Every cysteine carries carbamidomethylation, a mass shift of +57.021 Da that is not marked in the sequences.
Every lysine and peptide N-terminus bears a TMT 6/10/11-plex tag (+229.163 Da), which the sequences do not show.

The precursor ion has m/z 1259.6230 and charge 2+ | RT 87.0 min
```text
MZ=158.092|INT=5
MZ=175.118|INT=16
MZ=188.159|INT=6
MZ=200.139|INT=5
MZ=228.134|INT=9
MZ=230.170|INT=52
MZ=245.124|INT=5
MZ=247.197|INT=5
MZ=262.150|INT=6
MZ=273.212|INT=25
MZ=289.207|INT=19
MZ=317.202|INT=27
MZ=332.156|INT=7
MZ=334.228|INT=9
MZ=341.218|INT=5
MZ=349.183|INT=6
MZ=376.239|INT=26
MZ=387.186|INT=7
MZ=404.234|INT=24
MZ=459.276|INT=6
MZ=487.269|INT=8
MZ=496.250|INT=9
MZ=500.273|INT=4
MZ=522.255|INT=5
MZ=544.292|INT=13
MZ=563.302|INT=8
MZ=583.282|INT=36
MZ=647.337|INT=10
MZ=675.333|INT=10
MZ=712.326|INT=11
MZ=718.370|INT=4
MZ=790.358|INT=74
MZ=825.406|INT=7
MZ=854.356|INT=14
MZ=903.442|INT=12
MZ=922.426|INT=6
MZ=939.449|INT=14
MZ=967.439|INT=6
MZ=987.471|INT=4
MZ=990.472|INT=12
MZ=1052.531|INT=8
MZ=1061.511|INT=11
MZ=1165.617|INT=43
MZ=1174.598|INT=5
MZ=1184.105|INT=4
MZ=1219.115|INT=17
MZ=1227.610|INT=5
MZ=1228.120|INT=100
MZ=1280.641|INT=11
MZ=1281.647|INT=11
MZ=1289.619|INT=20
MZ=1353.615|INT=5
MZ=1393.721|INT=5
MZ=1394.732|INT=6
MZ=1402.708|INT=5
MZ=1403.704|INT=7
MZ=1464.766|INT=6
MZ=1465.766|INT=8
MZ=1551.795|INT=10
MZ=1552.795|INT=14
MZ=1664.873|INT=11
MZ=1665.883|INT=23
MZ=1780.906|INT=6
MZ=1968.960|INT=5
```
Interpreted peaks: 790.358 -> b(6)-CH4SO, 230.170 -> cleaved tag, 1165.617 -> y(10), 583.282 -> y(5), 317.202 -> b(1), 376.239 -> a(2), 404.234 -> b(2), 1289.619 -> b(11)-CH4SO, 289.207 -> a(1), 175.118 -> y(1), 854.356 -> b(6), 1552.795 -> y(14) M+1, 939.449 -> y(8), 990.472 -> b(8)-CH4SO, 903.442 -> b(7)-CH4SO, 1664.873 -> y(15), 1281.647 -> y(11) M+1, 1280.641 -> y(11), 1061.511 -> b(9)-CH4SO, 712.326 -> y(6), 1551.795 -> y(14), 675.333 -> b(5)-CH4SO, 496.250 -> y(4), 1465.766 -> y(13) M+1, 1052.531 -> y(9), 825.406 -> y(7), 332.156 -> y(3)-NH3, 1403.704 -> b(12)-CH4SO M+1, 387.186 -> int DISA, 1464.766 -> y(13), 1394.732 -> y(12) M+1, 262.150 -> y(2), 922.426 -> y(8)-NH3, 349.183 -> y(3), 967.439 -> b(7), 1402.708 -> b(12)-CH4SO, 1393.721 -> y(12), 1174.598 -> b(10)-CH4SO, 245.124 -> y(2)-NH3, 158.092 -> y(1)-NH3, 341.218 -> int LIN, 1353.615 -> b(11)
Possible identities:
#1 SSMGM[Oxidation]DISAIDLINIESFSSR: possible
#2 SSM[Oxidation]GMDISAIDLINIESFSSR: possible
The site of the modification is ambiguous.
Observed mass: 2517.231 Da

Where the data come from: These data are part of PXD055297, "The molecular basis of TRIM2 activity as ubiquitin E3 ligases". The study's record names Homo sapiens and Mus musculus. The sample: method: TMT isobaric labelling, high pH reversed-phase fractionation, nanoLC-MS/MS DDA; fraction: fraction 3. Digestion enzyme: trypsin. MS2 fragmentation method: HCD.